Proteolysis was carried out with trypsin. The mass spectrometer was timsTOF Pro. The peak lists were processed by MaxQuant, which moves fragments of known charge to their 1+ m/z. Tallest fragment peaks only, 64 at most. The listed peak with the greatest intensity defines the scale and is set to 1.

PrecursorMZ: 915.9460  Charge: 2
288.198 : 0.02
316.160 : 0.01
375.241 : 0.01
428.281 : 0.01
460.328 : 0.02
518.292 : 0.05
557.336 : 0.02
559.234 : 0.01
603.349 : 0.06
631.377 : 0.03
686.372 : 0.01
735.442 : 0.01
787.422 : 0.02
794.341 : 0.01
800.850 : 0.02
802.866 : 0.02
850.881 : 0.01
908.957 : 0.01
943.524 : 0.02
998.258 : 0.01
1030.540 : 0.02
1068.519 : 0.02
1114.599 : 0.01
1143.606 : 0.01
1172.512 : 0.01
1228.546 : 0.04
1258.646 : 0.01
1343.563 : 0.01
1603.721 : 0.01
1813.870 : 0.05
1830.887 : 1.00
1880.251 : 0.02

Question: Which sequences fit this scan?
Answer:
1. KVFLDC(cam)C(cam)NYITELR | high, 99%

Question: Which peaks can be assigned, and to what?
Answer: 288.198 [y2+], 375.241 [b3+], 518.292 [y4+], 603.349 [b5+], 631.377 [y5+], 1068.519 [y8+], 1228.546 [y9+], 1343.563 [y10+], 1603.721 [y12+], 1830.887 [parent+]

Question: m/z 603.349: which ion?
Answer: That peak, m/z 603.349, is b5+: the first 5 residues (KVFLD), charge 1+.

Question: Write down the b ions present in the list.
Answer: b3 and b5.

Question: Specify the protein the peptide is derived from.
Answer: Complement C3 (C3, P01024), residues 722 to 735.